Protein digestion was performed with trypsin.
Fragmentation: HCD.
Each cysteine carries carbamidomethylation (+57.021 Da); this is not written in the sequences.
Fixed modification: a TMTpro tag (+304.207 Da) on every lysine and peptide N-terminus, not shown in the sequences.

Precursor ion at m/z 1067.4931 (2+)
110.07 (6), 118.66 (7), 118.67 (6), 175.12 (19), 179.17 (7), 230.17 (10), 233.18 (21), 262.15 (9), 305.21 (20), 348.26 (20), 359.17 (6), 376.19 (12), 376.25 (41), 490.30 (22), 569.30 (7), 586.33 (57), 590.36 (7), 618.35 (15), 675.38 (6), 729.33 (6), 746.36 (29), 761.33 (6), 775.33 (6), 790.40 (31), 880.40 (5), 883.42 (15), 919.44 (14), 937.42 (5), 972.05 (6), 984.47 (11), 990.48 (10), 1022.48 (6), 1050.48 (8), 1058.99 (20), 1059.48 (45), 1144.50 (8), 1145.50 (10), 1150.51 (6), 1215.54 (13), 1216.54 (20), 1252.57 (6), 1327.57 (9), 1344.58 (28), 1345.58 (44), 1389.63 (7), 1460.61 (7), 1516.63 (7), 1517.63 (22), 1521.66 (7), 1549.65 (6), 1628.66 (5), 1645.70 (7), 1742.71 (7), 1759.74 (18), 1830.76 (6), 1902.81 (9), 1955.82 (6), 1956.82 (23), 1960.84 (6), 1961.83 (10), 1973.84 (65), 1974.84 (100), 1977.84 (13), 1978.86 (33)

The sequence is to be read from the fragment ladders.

The precursor at m/z 1067.4931 with charge 2+ has a neutral mass of 2132.972 Da.

y series, reading in from the C-terminus, initial value water plus a proton (19.018):
y1 175.12: +156.10 = R
y2 262.15: +87.03 = S
y3 376.19: +114.04 = N
y5 586.33: +210.14 = a gap that fits L/I + P (order open)
y6 746.36: +160.03 = C(+57.02)
y7 883.42: +137.06 = H
y8 984.47: +101.05 = T
y9 1144.50: +160.03 = C(+57.02)
y10 1215.54: +71.04 = A
y11 1344.58: +129.04 = E
y13 1516.63: +172.05 = a gap that fits D + G (order open)
From the final y ion to the full peptide (MH+): 617.35 = a stretch of undetermined residues

The b-ion series, read from the N-terminus, with a start of 1.007 (one proton):
b1 376.25: +375.24 = A with the terminal +304.21
b2 490.30: +114.05 = N
b3 618.35: +128.05 = Q
b4 675.38: +57.03 = G
b5 790.40: +115.02 = D
b6 919.44: +129.04 = E
b7 990.48: +71.04 = A
b8 1150.51: +160.03 = C(+57.02)
b ion 1645.70: +495.19 = a stretch of undetermined residues

Between the cleavages of b 1645.70 and y 586.33, by the precursor mass: 97.04 = P
Between the cleavages of b 1645.70 and y 376.19, by the precursor mass: 113.10 = L/I

The peptide assignment is ANQGDEACTHCPINSR, for which the calculated mass is 2132.965 Da. These steps cannot tell L from I.

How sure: 99%
Peak labels:
  110.07 imm H
  175.12 y_1+
  262.15 y_2+
  305.21 cleaved tag
  348.26 a_1+
  359.17 y_3-NH3+
  376.19 y_3+
  376.25 b_1+
  490.30 b_2+
  569.30 y_5-NH3+
  586.33 y_5+
  590.36 a_3+
  618.35 b_3+
  675.38 b_4+
  729.33 y_6-NH3+
  746.36 y_6+
  790.40 b_5+
  883.42 y_7+
  919.44 b_6+
  984.47 y_8+
  990.48 b_7+
  1058.99 prec-NH3++
  1059.48 prec-NH3++ isotope
  1144.50 y_9+
  1145.50 y_9+ isotope
  1150.51 b_8+
  1215.54 y_10+
  1344.58 y_11+
  1345.58 y_11+ isotope
  1516.63 y_13+
  1645.70 b_12+